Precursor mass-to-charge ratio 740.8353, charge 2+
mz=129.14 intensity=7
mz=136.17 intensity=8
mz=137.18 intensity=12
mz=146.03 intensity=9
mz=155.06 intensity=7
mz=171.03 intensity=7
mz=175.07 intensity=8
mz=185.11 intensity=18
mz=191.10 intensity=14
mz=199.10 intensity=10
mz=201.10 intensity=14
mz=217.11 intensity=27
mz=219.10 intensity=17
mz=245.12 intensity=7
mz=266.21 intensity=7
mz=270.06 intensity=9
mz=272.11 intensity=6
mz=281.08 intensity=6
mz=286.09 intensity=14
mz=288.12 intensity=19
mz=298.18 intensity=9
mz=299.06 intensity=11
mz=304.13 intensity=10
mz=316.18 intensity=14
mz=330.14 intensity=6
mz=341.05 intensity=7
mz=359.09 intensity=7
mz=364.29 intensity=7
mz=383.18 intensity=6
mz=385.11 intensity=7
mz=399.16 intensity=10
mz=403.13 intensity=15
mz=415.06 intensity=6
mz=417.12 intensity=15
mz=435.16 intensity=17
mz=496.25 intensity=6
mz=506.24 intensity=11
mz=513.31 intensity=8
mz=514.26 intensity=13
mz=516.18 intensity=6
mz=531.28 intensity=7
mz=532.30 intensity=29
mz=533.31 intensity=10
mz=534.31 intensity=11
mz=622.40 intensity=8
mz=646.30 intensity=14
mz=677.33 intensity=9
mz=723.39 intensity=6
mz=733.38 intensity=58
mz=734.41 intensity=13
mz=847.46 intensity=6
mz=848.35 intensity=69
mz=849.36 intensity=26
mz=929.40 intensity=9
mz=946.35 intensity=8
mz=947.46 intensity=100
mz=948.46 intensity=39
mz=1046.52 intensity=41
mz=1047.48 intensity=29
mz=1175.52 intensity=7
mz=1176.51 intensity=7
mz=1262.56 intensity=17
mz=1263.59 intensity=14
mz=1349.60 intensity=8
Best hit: MSSEVVDSNPYSR[Label:13C(6)15N(4)] (confidence 0.99)
Mods: a heavy SILAC label on R13; Calculated mass: 1479.6539 Da; From protein: Ubiquitin-like modifier-activating enzyme 5 (UBA5, Q9GZZ9); Residues: 43-55; Organism: Homo sapiens
Assignments: y_1 at 185.11, y_2 at 272.11, y_4 at 532.30, y_5 at 646.30, y_6 at 733.38, y_7 at 848.35, y_8 at 947.46, y_9 at 1046.52, y_10 at 1175.52, y_11 at 1262.56, y_12 at 1349.60, b_2 at 219.10, b_5 at 534.31, y_4-H2O at 514.26, y_8-H2O at 929.40, b_2-H2O at 201.10, b_3-H2O at 288.12, b_4-H2O at 417.12, b_5-H2O at 516.18, a_2 at 191.10, a_5 at 506.24, b_4 or y_3 at 435.16, immonium Y at 136.17, y_4 isotope at 533.31, y_6 isotope at 734.41, y_7 isotope at 849.36, y_8 isotope at 948.46, y_9 isotope at 1047.48, y_10 isotope at 1176.51, y_11 isotope at 1263.59

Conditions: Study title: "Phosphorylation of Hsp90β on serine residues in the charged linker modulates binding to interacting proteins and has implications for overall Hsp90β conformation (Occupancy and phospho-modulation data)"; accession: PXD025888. Organism(s): Homo sapiens. Instrument | Orbitrap Fusion. Fragment tolerance: 0.5 m/z.